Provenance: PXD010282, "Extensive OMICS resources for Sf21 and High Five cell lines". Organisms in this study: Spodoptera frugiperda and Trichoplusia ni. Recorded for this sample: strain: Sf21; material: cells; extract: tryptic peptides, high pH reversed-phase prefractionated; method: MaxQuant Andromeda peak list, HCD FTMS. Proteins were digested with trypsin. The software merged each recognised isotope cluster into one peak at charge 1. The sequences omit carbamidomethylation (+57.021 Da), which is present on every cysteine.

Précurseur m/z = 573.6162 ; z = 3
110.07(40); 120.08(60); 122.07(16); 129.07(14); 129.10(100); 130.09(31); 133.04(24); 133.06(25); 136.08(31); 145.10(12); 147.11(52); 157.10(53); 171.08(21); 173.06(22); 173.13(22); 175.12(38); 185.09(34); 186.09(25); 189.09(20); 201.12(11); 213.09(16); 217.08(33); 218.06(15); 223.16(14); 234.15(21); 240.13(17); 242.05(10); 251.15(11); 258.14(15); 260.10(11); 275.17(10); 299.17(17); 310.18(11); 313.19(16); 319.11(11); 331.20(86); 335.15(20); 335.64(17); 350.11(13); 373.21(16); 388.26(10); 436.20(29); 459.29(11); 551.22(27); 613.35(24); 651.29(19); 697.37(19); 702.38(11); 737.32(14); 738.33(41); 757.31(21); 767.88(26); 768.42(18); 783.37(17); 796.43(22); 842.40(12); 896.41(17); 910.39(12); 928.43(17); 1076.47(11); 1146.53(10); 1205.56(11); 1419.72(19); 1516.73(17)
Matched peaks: 147.11 = y1 +K | 234.15 = y2 +S | 331.20 = y3 +P | 459.29 = y4 +K | 702.38 = y6 +NE | 1419.72 = y12 | 767.88 = y13^2+ +D | 185.09 = b2 +SP | 757.31 = b7 | 129.10 = y1-18 | 130.09 = y1-17 | 313.19 = y3-18 | 1516.73 = y13-18 | 157.10 = a2 | 120.08 = imm(F)
Best match: SPDADRDIFNEKPSK, probability 0.99
Modifications: none | Chemical formula: C73H115N21O27 | Monoisotopic mass: 1717.8271 Da | Precursor error: -0.2 ppm | Backbone bonds with an ion: 8 of 14 | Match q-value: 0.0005 | Observed mass: 1717.827 Da | Residues whose order the peaks leave open: S1-P2, A4-D7, I8-F9, N10-E11